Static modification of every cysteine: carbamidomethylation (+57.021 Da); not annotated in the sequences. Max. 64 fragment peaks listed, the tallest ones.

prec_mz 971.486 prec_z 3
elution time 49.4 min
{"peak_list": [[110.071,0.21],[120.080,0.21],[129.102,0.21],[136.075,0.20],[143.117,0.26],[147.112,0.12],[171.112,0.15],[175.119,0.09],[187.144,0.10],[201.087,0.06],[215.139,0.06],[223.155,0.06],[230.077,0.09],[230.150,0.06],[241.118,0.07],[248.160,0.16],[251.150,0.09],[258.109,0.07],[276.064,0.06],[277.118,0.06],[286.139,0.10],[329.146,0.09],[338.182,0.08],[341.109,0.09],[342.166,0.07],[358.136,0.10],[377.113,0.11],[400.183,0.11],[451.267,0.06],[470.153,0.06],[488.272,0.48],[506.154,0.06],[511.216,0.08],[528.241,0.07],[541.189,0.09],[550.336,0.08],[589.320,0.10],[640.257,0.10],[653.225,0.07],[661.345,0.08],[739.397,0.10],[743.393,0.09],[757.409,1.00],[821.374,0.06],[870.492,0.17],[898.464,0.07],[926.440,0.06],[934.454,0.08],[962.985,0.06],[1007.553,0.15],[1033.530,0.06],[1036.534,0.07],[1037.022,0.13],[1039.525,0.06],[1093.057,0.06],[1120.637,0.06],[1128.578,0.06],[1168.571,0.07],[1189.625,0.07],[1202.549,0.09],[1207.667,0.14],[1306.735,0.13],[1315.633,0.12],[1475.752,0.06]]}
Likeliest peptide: unidentified

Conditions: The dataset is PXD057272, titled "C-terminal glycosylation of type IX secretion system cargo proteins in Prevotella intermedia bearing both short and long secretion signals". Sample organism: Prevotella intermedia ATCC 25611 = DSM 20706. The proteins underwent trypsin digestion. Data were collected on Orbitrap Fusion Lumos.